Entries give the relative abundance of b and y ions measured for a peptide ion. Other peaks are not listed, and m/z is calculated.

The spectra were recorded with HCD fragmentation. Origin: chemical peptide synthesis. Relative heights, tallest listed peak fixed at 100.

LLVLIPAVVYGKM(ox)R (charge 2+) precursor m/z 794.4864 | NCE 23
175.119 ... 2 "y1"
227.175 ... 6 "b2"
326.244 ... 16 "b3"
439.328 ... 50 "b4"
507.271 ... 1 "y4"
518.784 ... 12 "y9^2+"
552.412 ... 35 "b5"
575.326 ... 7 "y10^2+"
631.868 ... 7 "y11^2+"
670.334 ... 2 "y5"
681.402 ... 12 "y12^2+"
737.944 ... 2 "y13^2+"
769.403 ... 3 "y6"
868.471 ... 2 "y7"
939.508 ... 1 "y8"
1036.561 ... 100 "y9"
1149.645 ... 7 "y10"
1262.729 ... 4 "y11"

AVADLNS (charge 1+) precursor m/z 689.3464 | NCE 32
171.113 ... 69 "b2"
220.093 ... 32 "y2"
242.150 ... 23 "b3"
333.177 ... 13 "y3"
357.177 ... 100 "b4"
470.261 ... 24 "b5"

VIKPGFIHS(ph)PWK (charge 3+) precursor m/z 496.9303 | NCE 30
147.113 ... 25 "y1"
213.160 ... 20 "b2"
333.192 ... 4 "y2"
367.655 ... 12 "y5^2+"
430.245 ... 38 "y3"
497.731 ... 4 "y7^2+"
574.768 ... 100 "y9^2+"
597.243 ... 10 "y4"
638.816 ... 61 "y10^2+"
642.397 ... 12 "b6"
695.358 ... 13 "y11^2+"
734.302 ... 17 "y5"
755.481 ... 4 "b7"
847.386 ... 6 "y6"
1148.529 ... 19 "y9"

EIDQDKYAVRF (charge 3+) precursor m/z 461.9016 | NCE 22
166.086 ... 5 "y1"
243.134 ... 2 "b2"
246.650 ... 4 "y4^2+"
322.187 ... 4 "y2"
328.182 ... 6 "y5^2+"
392.229 ... 6 "y6^2+"
421.256 ... 27 "y3"
449.743 ... 23 "y7^2+"
492.293 ... 41 "y4"
513.772 ... 18 "y8^2+"
571.285 ... 100 "y9^2+"
627.828 ... 4 "y10^2+"
655.356 ... 16 "y5"
898.478 ... 1 "y7"

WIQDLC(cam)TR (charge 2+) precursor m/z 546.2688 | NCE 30
175.119 ... 3 "y1"
276.167 ... 5 "y2"
300.171 ... 10 "b2"
396.687 ... 2 "y6^2+"
428.229 ... 2 "b3"
436.197 ... 13 "y3"
549.281 ... 21 "y4"
664.308 ... 29 "y5"
792.367 ... 100 "y6"
905.451 ... 22 "y7"